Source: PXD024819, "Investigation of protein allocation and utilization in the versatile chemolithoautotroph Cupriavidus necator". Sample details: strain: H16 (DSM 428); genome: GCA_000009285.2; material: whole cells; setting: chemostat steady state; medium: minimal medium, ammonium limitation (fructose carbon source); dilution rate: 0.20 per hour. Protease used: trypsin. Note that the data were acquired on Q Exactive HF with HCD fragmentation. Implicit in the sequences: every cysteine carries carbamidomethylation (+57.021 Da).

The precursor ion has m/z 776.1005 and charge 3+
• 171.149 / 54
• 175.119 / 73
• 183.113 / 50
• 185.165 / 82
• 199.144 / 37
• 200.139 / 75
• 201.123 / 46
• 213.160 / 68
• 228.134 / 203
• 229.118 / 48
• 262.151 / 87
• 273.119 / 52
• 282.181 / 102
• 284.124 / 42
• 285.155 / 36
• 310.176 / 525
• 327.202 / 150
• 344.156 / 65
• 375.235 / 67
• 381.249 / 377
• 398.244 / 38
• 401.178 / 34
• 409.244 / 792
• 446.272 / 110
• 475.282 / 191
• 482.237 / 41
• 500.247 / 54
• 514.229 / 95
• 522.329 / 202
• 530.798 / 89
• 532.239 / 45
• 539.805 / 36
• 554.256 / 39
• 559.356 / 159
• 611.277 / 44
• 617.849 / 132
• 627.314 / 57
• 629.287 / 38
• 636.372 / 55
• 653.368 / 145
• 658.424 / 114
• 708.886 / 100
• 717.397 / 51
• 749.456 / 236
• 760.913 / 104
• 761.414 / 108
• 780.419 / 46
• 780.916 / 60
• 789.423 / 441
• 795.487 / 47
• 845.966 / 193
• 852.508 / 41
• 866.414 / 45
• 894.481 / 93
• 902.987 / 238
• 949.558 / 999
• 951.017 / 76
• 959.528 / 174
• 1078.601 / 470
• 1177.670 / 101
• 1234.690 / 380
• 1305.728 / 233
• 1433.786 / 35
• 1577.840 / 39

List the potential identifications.
[-17.0265]-QVVVLNLGSQAGVEPGHVLALSR
Est. probability: 0.99

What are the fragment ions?
internal VV-CO 171.149, y1 175.119, a2 183.113, internal VL-CO 185.165, internal VV 199.144, internal LN-CO 200.139, internal LS 201.123, internal VL 213.160, internal LN 228.134, internal VE 229.118, y2 262.151, internal GSQ 273.119, a3 282.181, internal EPG 284.124, internal NLG 285.155, b3 310.176, internal VLN 327.202, internal GSQA 344.156, y3 375.235, a4 381.249, y7++ 398.244, b4 409.244, y4 446.272, y9++ 475.282, b5 522.329, y10-H2O++ 530.798, y10++ 539.805, y5 559.356, y12++ 617.849, b6 636.372, y13++ 653.368, y6 658.424, y14-NH3++ 708.886, y14++ 717.397, b7 749.456, y15++ 760.913, y15++ M+1 761.414, y16-H2O++ 780.419, y16-NH3++ 780.916, y16++ 789.423, y7 795.487, y17++ 845.966, y8 852.508, y18-NH3++ 894.481, y18++ 902.987, y9 949.558, y19-NH3++ 951.017, y19++ 959.528, y10 1078.601, y11 1177.670, y12 1234.690, y13 1305.728, y14 1433.786, y16 1577.840

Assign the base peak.
Peak m/z 949.558 -> y9: the last 9 residues (PGHVLALSR), charge 1+.

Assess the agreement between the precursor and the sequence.
The deviation from the calculated m/z of 776.1008 is -0.3 ppm.